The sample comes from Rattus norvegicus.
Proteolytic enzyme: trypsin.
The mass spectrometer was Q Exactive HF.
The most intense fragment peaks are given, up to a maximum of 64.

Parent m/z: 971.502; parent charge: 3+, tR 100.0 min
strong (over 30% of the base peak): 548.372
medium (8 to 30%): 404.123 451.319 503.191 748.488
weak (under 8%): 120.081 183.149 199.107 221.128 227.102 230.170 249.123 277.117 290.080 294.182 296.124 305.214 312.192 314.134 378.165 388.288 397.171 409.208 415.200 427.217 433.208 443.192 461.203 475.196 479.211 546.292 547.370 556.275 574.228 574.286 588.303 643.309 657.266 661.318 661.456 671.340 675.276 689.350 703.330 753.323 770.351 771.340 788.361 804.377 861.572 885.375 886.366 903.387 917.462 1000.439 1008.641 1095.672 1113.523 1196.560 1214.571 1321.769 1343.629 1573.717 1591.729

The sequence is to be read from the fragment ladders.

Precursor m/z = 971.502, charge = 3+, neutral mass = 2911.484 Da.

Beginning at water plus a proton (19.018), read the y ions from the C-terminus:
y1 451.319: +432.301 = K(+304.21)
y2 548.372: +97.053 = P
y3 661.456: +113.084 = L/I
y4 748.488: +87.032 = S
y5 861.572: +113.084 = L/I
y6 1008.641: +147.069 = F
y7 1095.672: +87.031 = S
y9 1321.769: +226.097 = a gap that could be E + P
Remainder from the last y ion to MH+: 1590.72 = residues not identified by this step

The b ladder begins at 1.007 (a proton) and is read from the N-terminus:
b2 290.080: +289.073 = a gap that could be C(+57.02) + E
b3 404.123: +114.043 = N
b4 503.191: +99.068 = V
b5 574.228: +71.037 = A
b6 675.276: +101.048 = T
b7 788.361: +113.085 = L/I
b8 903.387: +115.026 = D
b9 1000.439: +97.052 = P
b10 1113.523: +113.084 = L/I
b11 1214.571: +101.048 = T
b(n) 1591.729: +377.158 = residues not identified by this step

Combined: (289.073 Da)NVATLDPLT(377.158 Da)(226.097 Da)SFLSLPK[+304.2071]. These steps give only the mass of each gap. Leu and Ile weigh the same, so both are written L.

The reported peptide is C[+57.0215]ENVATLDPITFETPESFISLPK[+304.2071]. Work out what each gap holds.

289.073 = C[+57.0215]E (calculated 289.073)
377.158 = FET (calculated 377.159)
226.097 = PE (calculated 226.095)
The peptide's calculated mass is 2911.485 Da.

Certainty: high
Peak labels:
- Imm-F, 120.081
- internal-TP, 199.107
- internal-TF-CO, 221.128
- internal-PE, 227.102
- internal-TF, 249.123
- internal-FE, 277.117
- b2+, 290.080
- internal-PIT-H2O, 294.182
- internal-PES-H2O, 296.124
- whole tag, 305.214
- internal-PIT, 312.192
- internal-PES, 314.134
- internal-TFE, 378.165
- b3+, 404.123
- internal-TLDP, 427.217
- y1+, 451.319
- internal-PESF, 461.203
- a4+, 475.196
- internal-TFET, 479.211
- b4+, 503.191
- y2+, 548.372
- b5+, 574.228
- internal-PESFI, 574.286
- internal-PITFE, 588.303
- b6-H2O+, 657.266
- internal-PESFIS, 661.318
- y3+, 661.456
- b6+, 675.276
- internal-PITFET, 689.350
- y4+, 748.488
- b7-H2O+, 770.351
- b7-NH3+, 771.340
- b7+, 788.361
- y5+, 861.572
- b8-H2O+, 885.375
- b8-NH3+, 886.366
- b8+, 903.387
- b9+, 1000.439
- y6+, 1008.641
- y7+, 1095.672
- b10+, 1113.523
- b11-H2O+, 1196.560
- b11+, 1214.571
- y9+, 1321.769
- b12-H2O+, 1343.629
- b14-H2O+, 1573.717
- b14+, 1591.729